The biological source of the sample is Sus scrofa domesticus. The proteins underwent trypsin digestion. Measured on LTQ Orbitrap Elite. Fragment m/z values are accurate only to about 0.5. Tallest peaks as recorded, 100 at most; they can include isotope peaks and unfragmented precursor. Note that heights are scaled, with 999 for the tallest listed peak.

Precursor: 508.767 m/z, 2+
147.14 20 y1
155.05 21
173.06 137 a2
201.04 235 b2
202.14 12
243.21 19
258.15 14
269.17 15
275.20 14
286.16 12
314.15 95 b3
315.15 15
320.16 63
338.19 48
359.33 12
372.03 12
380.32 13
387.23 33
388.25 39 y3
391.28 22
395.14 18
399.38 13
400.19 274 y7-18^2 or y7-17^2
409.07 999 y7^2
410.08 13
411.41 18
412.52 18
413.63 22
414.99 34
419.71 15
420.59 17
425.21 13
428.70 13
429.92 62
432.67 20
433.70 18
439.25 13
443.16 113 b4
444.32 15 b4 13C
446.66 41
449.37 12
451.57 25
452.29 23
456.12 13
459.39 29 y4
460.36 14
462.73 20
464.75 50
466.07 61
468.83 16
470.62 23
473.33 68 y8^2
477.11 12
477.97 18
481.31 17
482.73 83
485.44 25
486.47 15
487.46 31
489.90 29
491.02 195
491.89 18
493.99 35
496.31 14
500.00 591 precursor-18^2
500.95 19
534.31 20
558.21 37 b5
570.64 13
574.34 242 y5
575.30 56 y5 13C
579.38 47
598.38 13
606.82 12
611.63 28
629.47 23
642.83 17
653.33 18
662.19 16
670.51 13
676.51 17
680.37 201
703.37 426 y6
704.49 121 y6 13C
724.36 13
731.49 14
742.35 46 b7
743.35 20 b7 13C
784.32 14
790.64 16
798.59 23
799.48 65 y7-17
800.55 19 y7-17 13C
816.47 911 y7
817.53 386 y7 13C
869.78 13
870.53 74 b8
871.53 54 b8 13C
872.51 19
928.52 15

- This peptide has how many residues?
  A total of 9 residues.

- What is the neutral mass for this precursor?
  Result 1015.519 Da; calc: (m/z − 1.00728) × 2.

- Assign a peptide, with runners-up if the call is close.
  AELEDALQK [99%]

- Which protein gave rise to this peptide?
  Keratin, type II cytoskeletal 5 (A0A480JNI2), residues 438 to 446 (not unique: other genes encoding it, 38).

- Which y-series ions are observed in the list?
  y1, y3, y4, y5, y6, y7 and y8.